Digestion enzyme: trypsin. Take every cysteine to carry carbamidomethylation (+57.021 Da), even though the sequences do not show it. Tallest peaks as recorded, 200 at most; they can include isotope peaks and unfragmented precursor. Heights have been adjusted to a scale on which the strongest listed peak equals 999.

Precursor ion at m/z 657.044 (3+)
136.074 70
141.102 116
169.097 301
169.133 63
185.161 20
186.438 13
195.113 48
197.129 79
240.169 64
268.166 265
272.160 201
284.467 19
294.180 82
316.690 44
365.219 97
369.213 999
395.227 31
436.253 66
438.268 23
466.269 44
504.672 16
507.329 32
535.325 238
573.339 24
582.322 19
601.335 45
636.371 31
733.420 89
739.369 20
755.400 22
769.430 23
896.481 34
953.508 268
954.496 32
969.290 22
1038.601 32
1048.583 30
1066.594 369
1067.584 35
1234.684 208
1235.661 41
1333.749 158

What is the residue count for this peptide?
Its length is 21 residues.

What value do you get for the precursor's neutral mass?
In daltons, 1968.110, from (m/z − 1.00728) × 3.

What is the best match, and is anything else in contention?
{"APTPVPLGYGLPAVPAVPPVG": 0.99}

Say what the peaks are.
imm(Y) (136.074), a2 (141.102), b2 (169.097), int. PV-CO (169.133), int. PP (195.113), int. PV (197.129), int. PLG (268.166), y3 (272.160), int. PVP (294.180), int. PAVP (365.219), y4 (369.213), int. PTPV (395.227), int. PAVPA (436.253), a5 (438.268), b5 (466.269), int. PAVPAV (535.325), int. PLGYGL (601.335), y7 (636.371), b8 (733.420), b9 (896.481), b10 (953.508), a11 (1038.601), b11-H2O (1048.583), b11 (1066.594), b13 (1234.684), b14 (1333.749)